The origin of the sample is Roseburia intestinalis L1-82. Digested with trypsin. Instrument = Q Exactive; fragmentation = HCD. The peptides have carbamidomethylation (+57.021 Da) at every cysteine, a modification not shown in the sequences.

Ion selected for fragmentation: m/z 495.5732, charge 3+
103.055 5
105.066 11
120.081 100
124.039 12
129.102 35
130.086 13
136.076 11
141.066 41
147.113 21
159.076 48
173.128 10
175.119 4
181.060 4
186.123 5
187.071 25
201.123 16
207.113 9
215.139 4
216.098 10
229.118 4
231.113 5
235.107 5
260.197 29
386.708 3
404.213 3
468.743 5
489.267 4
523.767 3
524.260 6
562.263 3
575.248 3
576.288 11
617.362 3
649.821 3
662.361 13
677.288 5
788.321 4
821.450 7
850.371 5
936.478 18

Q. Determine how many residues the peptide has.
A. Its length is 13 residues.

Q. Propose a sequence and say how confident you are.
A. GEFSQN[Deamidated]GFKNDLK
Confidence in the match: 0.99

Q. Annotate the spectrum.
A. {"120.081": "immonium F", "129.102": "y1-H2O", "130.086": "y1-NH3", "147.113": "y1", "159.076": "a2", "187.071": "b2", "201.123": "int. DL-CO", "207.113": "int. FS-CO", "216.098": "int. SQ", "229.118": "int. DL", "235.107": "int. FS", "260.197": "y2", "468.743": "y8++", "489.267": "y4", "523.767": "y9-H2O++", "524.260": "y9-NH3++", "576.288": "y10++", "617.362": "y5", "649.821": "y11++", "821.450": "y7", "936.478": "y8"}

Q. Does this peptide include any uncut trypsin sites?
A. It contains 1, located after K9.

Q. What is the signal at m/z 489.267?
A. At m/z 489.267 the ion is y4, which denotes the last 4 residues (NDLK), charge 1+.

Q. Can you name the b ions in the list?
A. b2.

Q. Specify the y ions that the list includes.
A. y1, y2, y4, y5, y7, y8, y10 and y11.